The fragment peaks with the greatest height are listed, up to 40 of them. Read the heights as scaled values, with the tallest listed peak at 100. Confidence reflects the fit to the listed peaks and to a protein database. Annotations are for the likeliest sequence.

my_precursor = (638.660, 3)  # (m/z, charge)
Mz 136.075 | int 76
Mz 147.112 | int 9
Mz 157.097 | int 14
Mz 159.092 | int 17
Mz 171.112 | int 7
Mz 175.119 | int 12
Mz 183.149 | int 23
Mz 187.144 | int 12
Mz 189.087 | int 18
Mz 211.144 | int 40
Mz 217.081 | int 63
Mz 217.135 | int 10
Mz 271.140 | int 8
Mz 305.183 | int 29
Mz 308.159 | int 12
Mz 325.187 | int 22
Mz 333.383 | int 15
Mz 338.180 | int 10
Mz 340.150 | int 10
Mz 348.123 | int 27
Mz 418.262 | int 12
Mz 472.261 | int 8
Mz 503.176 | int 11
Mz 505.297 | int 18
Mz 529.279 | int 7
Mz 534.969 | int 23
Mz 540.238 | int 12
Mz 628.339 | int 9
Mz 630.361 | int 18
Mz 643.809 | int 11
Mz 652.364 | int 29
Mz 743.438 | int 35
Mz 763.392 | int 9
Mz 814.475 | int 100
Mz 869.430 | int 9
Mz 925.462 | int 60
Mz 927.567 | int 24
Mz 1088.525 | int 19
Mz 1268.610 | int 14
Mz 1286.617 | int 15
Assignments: 136.075 immonium Y | 147.112 y_1 | 157.097 b_2 | 271.140 b_3 | 305.183 y_3 | 325.187 internal NPI | 418.262 y_4 | 505.297 y_5 | 628.339 b_6 | 643.809 y_12²⁺ | 652.364 y_6 | 763.392 y_7-H2O | 925.462 y_9 | 1088.525 y_10 | 1268.610 y_12-H2O | 1286.617 y_12
Possible identities:
  GVNPIFPTYGSEFSISAK | high, 99%
Calculated mass: 1912.9571 Da
Cleavages seen: 10 of 17
Measured neutral mass: 1912.958 Da

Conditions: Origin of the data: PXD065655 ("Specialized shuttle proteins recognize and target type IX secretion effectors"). Sample source (organism): Flavobacterium johnsoniae. Conditions of this sample: strain: CJ1827 (streptomycin-resistant derivative of ATCC 17061); material: cell lysate; medium: Casitone Yeast Extract (CYE); extract: anti-GFP co-immunoprecipitation after DSSO cross-linking. The protein sample was treated with trypsin for digestion. Tandem mass spectra were obtained on Q Exactive Plus. The software merged each recognised isotope cluster into one peak at charge 1.